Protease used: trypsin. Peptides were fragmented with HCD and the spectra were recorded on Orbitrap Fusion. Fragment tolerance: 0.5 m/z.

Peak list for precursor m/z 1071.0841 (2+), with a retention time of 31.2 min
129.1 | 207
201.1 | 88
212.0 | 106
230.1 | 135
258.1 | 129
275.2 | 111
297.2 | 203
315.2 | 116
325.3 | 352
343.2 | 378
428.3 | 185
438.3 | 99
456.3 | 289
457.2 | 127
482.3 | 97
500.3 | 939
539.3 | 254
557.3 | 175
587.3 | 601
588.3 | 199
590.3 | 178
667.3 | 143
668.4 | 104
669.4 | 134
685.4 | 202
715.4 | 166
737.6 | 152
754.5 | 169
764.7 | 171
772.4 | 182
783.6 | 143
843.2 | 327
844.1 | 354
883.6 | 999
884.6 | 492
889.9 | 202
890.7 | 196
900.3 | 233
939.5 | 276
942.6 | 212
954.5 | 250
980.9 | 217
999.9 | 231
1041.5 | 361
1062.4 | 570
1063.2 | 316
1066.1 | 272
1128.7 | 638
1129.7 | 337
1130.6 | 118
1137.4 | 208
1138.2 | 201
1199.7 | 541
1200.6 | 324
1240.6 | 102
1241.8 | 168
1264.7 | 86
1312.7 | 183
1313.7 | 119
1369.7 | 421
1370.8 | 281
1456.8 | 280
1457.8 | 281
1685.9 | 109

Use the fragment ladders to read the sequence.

A precursor at m/z 1071.0841 with charge 2+ means a neutral mass of 2140.154 Da.

y series, C-terminal end first, starting from the mass of water plus a proton (19.018):
y2 275.2: +256.2 = a gap consistent with K/Q + K/Q
y ion 500.3: +225.1 = a gap consistent with K/Q + P
y ion 587.3: +87.0 = S
y ion 715.4: +128.1 = K/Q
y ion 883.6: +168.2 = a gap consistent with A + P
y ion 954.5: +70.9 = A
y ion 1041.5: +87.0 = S
y ion 1128.7: +87.2 = S
y ion 1199.7: +71.0 = A
y ion 1312.7: +113.0 = L/I
y ion 1369.7: +57.0 = G
y ion 1456.8: +87.1 = S
y ion 1685.9: +229.1 = a gap consistent with D + N, or K/Q + T
Spacing between the final y ion and MH+: 455.3 = an open gap

b-ion ladder, read starting at the N-terminus, from a single proton (1.007):
b ion 230.1: +229.1 = a gap consistent with D + N, or K/Q + T
b ion 343.2: +113.1 = L/I
b ion 456.3: +113.1 = L/I
b ion 557.3: +101.0 = T
b ion 685.4: +128.1 = K/Q
b ion 772.4: +87.0 = S
b ion 942.6: +170.2 = a gap consistent with A + V, or G + L/I

These steps get as far as (229.1 Da)LLT(K/Q)SGLASSA(168.2 Da)(K/Q)S(225.1 Da)(256.2 Da), leaving the gaps open. Leu and Ile weigh the same, so both are written L.

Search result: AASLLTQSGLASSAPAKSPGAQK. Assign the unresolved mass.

229.1 = AAS (calculated 229.106)
168.2 = PA (calculated 168.090)
225.1 = PGA (calculated 225.111)
256.2 = QK (calculated 256.154)
Peptide mass: 2140.149 Da (calculated).

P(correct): 99%
Peaks accounted for: 883.6: y9 | 500.3: y5 | 1128.7: y12 | 587.3: y6 | 1062.4: precursor-H2O^2+ | 1199.7: y13 | 884.6: y9 isotope | 1369.7: y15 | 343.2: b4 | 1041.5: y11 | 325.3: b4-H2O | 1129.7: y12 isotope | 843.2: y18^2+ | 1200.6: y13 isotope | 456.3: b5 | 1457.8: y16 isotope | 1370.8: y15 isotope | 1456.8: y16 | 539.3: b6-H2O | 954.5: y10 | 900.3: y19^2+ | 942.6: b10 | 129.1: y1-H2O | 685.4: b7 | 588.3: y6 isotope | 428.3: a5 | 1312.7: y14 | 772.4: b8 | 557.3: b6 | 754.5: b8-H2O | 715.4: y7 | 667.3: b7-H2O | 230.1: b3 | 258.1: y2-NH3 | 1313.7: y14 isotope | 315.2: a4 | 275.2: y2 | 1685.9: y18 | 212.0: b3-H2O | 1240.6: b14-H2O | 438.3: b5-H2O | 482.3: y5-H2O